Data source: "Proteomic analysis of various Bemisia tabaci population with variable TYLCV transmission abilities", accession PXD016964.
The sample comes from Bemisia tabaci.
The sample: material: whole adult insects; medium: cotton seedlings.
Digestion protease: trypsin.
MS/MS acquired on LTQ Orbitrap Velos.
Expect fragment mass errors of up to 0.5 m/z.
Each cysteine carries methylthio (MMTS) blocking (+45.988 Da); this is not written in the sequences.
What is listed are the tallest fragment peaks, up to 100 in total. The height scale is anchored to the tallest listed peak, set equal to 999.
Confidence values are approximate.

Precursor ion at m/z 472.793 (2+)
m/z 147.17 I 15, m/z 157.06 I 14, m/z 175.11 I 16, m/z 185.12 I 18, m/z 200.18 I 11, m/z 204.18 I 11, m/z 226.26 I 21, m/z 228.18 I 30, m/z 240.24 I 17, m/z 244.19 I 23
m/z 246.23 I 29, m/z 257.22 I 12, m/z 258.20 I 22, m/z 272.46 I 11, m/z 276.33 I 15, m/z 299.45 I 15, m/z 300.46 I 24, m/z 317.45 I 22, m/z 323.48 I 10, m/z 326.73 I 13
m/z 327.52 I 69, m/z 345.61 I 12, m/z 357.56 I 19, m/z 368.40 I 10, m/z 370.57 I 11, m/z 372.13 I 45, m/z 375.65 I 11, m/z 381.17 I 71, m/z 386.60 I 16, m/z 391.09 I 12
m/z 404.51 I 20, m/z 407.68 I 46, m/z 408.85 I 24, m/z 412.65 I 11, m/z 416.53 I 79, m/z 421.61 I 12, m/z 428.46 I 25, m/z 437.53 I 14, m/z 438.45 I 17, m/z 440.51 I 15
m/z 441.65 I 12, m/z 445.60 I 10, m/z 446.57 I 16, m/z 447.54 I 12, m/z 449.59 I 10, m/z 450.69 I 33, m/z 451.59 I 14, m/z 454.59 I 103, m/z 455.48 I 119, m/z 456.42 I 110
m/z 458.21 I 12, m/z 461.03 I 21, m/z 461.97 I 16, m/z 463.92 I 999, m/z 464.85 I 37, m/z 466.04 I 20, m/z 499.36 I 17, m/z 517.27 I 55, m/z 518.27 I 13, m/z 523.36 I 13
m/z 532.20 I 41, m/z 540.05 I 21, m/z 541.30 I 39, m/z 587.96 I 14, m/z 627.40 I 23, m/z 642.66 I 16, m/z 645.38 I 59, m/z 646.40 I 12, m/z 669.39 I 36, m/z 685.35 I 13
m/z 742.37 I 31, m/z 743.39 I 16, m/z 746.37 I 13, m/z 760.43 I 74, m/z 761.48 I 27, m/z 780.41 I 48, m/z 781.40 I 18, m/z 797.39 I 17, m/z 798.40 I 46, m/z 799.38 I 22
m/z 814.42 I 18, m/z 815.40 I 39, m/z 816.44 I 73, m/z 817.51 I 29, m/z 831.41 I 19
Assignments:
517.27,y4
645.38,y5
760.43,y6
541.30,b5
669.39,b6
798.40,b7
258.20,y2-18
627.40,y5-18
742.37,y6-18
780.41,b7-18
463.92,precursor-18^2
518.27,y4 13C
646.40,y5 13C
761.48,y6 13C
799.38,b7 13C
Plausible peptides:
1) LADKLKEK (very strong, 99%)
Modifications: none | Formula: C42H77N11O13 | Calculated monoisotopic mass: 943.5702 Da | Matched intensity: 46% | Bond coverage: 6 of 7 | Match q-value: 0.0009 | Source protein: Protein disulfide-isomerase (BEMITA_LOCUS10188, A0A9P0F4F9) | Residues: 169-176 | Organism: Bemisia tabaci | Residues the ladder does not order: L1-A2